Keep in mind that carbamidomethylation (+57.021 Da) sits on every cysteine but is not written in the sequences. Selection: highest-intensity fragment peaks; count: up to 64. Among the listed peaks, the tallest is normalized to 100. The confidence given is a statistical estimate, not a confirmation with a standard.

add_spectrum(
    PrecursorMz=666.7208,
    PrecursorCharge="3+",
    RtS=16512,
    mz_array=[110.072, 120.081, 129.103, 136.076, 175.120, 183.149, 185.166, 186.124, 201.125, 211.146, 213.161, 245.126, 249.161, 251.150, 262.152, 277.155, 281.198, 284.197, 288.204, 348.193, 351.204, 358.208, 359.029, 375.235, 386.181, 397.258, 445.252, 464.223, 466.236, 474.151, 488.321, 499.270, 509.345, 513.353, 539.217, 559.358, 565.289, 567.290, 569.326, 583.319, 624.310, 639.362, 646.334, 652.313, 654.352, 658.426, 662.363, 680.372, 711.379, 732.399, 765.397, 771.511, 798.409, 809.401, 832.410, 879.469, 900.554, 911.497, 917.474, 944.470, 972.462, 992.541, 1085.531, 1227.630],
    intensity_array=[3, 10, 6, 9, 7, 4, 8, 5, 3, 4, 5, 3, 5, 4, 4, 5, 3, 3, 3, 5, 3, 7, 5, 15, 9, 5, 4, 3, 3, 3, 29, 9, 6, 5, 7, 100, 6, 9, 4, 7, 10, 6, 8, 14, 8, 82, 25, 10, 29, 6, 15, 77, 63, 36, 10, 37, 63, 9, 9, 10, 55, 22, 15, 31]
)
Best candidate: GKLPIVNDNFELVALISR
Confidence: very high
Alternatives: none
PTMs: none
Chemical formula: C91H152N24O26
Share of listed intensity explained: 47%
Cleavages seen: 10 of 17
Protein: Inosine-5'-monophosphate dehydrogenase (Q4VRV8)
Species: Toxoplasma gondii
Neutral mass: 1997.141 Da
Fragment annotation: 559.358 y5+; 658.426 y6+; 771.511 y7+; 900.554 y8+; 1227.630 b11+; 488.321 y4+; 375.235 y3+; 120.081 immonium F; 185.166 int(IV-CO); 175.120 y1+; 358.208 y3-NH3+; 509.345 b5+; 213.161 int(IV); 186.124 b2+; 262.152 y2+; 183.149 int(LP-CO); 211.146 int(LP); 201.125 int(IS); 284.197 int(LVA); 281.198 b3-H2O+; 245.126 y2-NH3+

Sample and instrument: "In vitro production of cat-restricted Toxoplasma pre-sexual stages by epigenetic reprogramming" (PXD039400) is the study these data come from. Species in the dataset: Homo sapiens and Toxoplasma gondii RH. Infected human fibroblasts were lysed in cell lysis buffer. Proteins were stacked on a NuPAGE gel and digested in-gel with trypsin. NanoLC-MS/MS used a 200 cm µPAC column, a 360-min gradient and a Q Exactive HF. The proteins were cleaved with trypsin. Data acquired on Q Exactive HF.